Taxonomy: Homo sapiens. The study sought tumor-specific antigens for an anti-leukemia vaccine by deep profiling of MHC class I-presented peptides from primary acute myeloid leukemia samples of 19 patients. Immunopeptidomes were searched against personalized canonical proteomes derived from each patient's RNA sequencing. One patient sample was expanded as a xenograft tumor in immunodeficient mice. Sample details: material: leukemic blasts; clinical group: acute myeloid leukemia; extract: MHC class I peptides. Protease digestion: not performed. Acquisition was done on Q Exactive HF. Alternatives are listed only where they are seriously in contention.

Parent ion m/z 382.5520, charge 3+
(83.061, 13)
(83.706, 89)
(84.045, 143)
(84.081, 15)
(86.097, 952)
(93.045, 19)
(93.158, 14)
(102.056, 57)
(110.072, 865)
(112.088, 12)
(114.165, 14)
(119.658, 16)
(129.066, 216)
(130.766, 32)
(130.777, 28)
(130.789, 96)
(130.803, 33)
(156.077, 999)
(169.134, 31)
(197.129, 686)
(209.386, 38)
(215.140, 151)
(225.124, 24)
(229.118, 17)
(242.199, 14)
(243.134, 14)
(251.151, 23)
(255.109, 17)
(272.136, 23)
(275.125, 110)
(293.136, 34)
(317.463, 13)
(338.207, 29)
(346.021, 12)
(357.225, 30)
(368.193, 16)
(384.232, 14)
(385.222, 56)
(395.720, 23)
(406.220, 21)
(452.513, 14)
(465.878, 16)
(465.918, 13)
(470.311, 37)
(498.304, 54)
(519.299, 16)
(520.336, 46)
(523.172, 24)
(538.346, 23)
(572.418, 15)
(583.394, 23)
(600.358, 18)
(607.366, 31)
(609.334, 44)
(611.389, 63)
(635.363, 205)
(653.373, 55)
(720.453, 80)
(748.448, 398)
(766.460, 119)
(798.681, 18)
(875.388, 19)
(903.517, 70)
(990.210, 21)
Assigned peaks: 84.045 [immonium E-H2O], 86.097 [immonium L/I], 102.056 [a1+], 110.072 [immonium H], 112.088 [immonium R-NH3], 156.077 [y1+], 215.140 [a2+], 225.124 [b2-H2O+], 229.118 [internal LD], 243.134 [b2+], 251.151 [internal IH], 272.136 [internal DR], 275.125 [y2-H2O+], 293.136 [y2+], 338.207 [y5++], 385.222 [internal LDR], 395.720 [y6++], 406.220 [y3+], 498.304 [internal ILDR], 519.299 [y4+], 520.336 [internal RIIH], 609.334 [b5-H2O+], 903.517 [y7+]
First choice: EILDRIIHH, probability 99%
PTMs: none
Molecular formula: C51H84N16O14
Theoretical neutral mass: 1144.6353 Da
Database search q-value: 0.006
Order not shown by the fragments: E1-I2